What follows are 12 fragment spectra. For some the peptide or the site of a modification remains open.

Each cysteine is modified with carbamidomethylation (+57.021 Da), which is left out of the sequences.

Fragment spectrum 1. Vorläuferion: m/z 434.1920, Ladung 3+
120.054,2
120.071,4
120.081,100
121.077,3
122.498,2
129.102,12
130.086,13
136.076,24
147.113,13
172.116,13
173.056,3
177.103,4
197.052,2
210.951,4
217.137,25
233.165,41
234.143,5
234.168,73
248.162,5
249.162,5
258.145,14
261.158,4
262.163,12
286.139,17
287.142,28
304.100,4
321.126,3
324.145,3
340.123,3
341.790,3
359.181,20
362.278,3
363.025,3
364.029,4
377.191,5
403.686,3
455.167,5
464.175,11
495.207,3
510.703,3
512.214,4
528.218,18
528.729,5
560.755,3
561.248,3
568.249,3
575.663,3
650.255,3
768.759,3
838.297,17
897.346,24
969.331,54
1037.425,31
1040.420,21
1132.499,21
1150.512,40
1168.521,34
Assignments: no ion series assigned
Proposed sequence: no confident match
Measured neutral mass: 1299.554 Da

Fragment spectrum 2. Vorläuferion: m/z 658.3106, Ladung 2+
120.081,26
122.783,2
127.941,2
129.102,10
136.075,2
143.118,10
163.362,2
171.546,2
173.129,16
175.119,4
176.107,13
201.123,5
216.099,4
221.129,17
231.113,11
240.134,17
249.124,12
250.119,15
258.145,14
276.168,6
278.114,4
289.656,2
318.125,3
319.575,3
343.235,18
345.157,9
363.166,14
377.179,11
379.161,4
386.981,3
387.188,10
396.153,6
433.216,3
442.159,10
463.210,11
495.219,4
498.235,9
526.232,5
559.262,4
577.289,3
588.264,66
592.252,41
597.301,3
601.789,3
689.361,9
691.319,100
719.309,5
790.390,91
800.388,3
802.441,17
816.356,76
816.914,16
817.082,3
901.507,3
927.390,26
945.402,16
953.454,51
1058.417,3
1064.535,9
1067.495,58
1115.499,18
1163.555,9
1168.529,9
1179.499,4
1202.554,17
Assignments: [(691.32, "y5"), (790.39, "y6"), (1067.50, "y8"), (953.45, "y7"), (592.25, "y4"), (120.08, "imm(F)"), (221.13, "a2"), (250.12, "int NY-28"), (363.17, "b3"), (249.12, "b2"), (231.11, "b2-18"), (463.21, "y3"), (387.19, "y6-17^2"), (345.16, "b3-18"), (498.24, "a4"), (526.23, "b4"), (278.11, "int NY"), (175.12, "y1"), (216.10, "int TN"), (379.16, "int TNY"), (318.13, "y2-17"), (136.08, "imm(Y)")]
Proposed sequence: FTNYVVEQCR (99%)
PTMs: only the fixed ones
Measured neutral mass: 1314.607 Da
Residues the ladder does not order: F1-T2, Q8-C9

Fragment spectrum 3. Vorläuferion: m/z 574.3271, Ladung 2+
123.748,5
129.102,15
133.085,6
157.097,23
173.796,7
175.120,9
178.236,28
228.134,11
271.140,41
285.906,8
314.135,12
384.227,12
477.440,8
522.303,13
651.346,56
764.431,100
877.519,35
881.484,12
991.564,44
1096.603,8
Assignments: no ion series assigned
Proposed sequence: no reliable match
Measured neutral mass: 1146.640 Da

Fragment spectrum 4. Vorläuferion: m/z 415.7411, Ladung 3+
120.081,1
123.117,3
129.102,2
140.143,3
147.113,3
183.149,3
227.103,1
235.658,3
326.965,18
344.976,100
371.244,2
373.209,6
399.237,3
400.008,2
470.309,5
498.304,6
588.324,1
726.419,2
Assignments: no ion series assigned
Proposed sequence: unidentified
Measured neutral mass: 1244.201 Da

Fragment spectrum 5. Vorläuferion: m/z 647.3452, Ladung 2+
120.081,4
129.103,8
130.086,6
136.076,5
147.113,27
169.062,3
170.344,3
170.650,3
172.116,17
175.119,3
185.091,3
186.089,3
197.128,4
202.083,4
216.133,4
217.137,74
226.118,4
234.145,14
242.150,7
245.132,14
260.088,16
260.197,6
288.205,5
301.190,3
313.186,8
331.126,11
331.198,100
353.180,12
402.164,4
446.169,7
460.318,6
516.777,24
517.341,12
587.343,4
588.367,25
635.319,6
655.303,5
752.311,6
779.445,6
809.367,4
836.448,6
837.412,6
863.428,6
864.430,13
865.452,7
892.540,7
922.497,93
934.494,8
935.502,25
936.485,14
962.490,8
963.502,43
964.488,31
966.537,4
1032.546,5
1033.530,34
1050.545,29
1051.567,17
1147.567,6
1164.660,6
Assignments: no ion series assigned
Proposed sequence: no confident match
Measured neutral mass: 1292.676 Da

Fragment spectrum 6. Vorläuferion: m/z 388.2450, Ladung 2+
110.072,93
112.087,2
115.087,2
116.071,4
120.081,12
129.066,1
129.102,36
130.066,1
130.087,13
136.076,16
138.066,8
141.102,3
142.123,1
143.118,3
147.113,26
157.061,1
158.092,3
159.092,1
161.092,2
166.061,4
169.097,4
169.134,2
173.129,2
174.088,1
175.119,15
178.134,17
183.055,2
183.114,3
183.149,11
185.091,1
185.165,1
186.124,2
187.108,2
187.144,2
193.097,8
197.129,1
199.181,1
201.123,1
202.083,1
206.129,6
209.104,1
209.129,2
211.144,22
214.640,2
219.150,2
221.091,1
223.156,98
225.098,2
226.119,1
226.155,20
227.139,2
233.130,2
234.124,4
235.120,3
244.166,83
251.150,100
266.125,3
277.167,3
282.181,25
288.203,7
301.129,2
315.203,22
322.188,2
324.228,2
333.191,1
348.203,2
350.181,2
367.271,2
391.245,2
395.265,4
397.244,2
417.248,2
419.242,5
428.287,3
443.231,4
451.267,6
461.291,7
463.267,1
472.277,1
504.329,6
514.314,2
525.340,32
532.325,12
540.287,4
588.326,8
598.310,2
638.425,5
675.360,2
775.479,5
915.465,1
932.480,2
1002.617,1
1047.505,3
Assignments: [(251.15, "b2"), (223.16, "a2"), (110.07, "imm(H)"), (244.17, "y2"), (129.10, "y1-18"), (525.34, "y5"), (147.11, "y1"), (282.18, "int PLA"), (315.20, "y3"), (211.14, "int LP"), (226.16, "y2-18"), (130.09, "y1-17"), (532.33, "b5"), (183.15, "int LP-28"), (461.29, "b4"), (504.33, "a5"), (775.48, "precursor"), (638.43, "y6"), (395.27, "int LPLA"), (169.10, "int AP"), (141.10, "int AP-28"), (428.29, "y4"), (227.14, "y2-17"), (324.23, "int LPL"), (514.31, "b5-18"), (348.20, "b3")]
Proposed sequence: HLPLAPK (90%)
PTMs: none
Measured neutral mass: 774.475 Da
Residues the ladder does not order: none

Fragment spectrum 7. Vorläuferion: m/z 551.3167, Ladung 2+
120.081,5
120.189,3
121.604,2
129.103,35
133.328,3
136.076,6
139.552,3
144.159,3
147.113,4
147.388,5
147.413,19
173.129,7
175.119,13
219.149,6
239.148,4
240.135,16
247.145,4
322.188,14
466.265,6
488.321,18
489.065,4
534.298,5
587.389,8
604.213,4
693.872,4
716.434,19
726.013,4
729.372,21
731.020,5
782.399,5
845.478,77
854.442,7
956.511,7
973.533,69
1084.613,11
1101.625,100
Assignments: [(1101.63, "precursor"), (845.48, "y7"), (973.53, "y8"), (716.43, "y6"), (488.32, "y4"), (240.14, "b2-17"), (175.12, "y1"), (587.39, "y5"), (956.51, "y8-17"), (239.15, "b2-18")]
Proposed sequence: KQEEVSLLR (99%)
PTMs: none
Measured neutral mass: 1100.619 Da
Residues the ladder does not order: S6-L8

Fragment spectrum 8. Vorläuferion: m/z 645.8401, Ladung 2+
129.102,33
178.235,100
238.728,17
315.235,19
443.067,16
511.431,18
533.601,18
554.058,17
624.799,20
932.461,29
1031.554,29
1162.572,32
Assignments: [(129.10, "y1-18"), (1162.57, "y11"), (932.46, "y9"), (1031.55, "y10")]
Proposed sequence: KMVAEIDKGDGK (90%)
PTMs: none
Measured neutral mass: 1289.666 Da
Residues the ladder does not order: A4-K12

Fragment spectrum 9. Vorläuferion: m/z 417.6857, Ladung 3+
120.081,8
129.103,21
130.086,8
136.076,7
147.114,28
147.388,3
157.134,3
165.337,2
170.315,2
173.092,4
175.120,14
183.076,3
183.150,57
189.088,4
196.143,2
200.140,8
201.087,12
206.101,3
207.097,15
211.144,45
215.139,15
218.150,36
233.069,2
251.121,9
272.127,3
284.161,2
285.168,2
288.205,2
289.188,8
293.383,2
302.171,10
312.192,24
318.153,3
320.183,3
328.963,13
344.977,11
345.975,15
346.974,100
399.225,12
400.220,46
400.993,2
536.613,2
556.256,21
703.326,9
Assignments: no ion series assigned
Proposed sequence: none found
Measured neutral mass: 1250.035 Da

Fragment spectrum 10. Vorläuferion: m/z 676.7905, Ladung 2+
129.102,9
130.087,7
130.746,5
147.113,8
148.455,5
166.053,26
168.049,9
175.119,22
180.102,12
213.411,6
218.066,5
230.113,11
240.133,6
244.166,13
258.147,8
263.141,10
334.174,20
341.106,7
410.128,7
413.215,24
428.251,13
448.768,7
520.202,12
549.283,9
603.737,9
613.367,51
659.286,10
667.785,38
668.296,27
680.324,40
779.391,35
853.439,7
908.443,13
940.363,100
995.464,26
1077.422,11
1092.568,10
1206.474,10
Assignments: no ion series assigned
Proposed sequence: unknown
Measured neutral mass: 1351.566 Da

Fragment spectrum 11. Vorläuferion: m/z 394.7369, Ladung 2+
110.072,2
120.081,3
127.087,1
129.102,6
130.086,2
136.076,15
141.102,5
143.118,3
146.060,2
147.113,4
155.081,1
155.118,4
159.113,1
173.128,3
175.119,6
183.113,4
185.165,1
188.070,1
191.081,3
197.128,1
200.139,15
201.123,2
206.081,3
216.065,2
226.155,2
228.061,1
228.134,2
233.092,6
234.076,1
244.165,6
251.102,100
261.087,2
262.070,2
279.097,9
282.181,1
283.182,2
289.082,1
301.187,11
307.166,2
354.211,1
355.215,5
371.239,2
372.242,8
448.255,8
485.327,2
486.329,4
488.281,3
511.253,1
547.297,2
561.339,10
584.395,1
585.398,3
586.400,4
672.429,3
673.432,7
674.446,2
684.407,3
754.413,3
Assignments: [(200.14, "a2"), (301.19, "y3"), (561.34, "y5"), (448.26, "y4"), (244.17, "y2"), (129.10, "y1-18"), (147.11, "y1"), (120.08, "imm(F)"), (130.09, "y1-17"), (226.16, "y2-18"), (228.13, "b2")]
Proposed sequence: NILFGPK (85%)
PTMs: none
Measured neutral mass: 787.459 Da
Residues the ladder does not order: N1-I2

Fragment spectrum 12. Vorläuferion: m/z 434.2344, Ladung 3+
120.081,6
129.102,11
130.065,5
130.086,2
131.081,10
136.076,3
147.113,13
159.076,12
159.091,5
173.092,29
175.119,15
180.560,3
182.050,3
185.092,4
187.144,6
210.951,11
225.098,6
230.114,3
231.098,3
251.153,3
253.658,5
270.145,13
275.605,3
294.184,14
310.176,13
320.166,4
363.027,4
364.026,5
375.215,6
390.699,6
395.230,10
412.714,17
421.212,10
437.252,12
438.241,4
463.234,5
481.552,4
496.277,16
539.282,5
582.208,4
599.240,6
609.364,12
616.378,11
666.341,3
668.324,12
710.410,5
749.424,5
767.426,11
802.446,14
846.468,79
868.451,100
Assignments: [(310.18, "y2"), (270.15, "y4^2"), (147.11, "y1"), (668.32, "y5"), (437.25, "b4"), (129.10, "y1-18"), (421.21, "y3-17"), (539.28, "y4"), (136.08, "imm(Y)"), (130.09, "y1-17")]
Proposed sequence: VIHSPVETQYK (90%)
PTMs: none
Measured neutral mass: 1299.681 Da
Residues the ladder does not order: V1-S4, P5-V6, T8-Q9

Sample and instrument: The study covers Spodoptera frugiperda and Trichoplusia ni. Proteolytic enzyme: trypsin. Note that fragments of known charge are reported as if singly charged.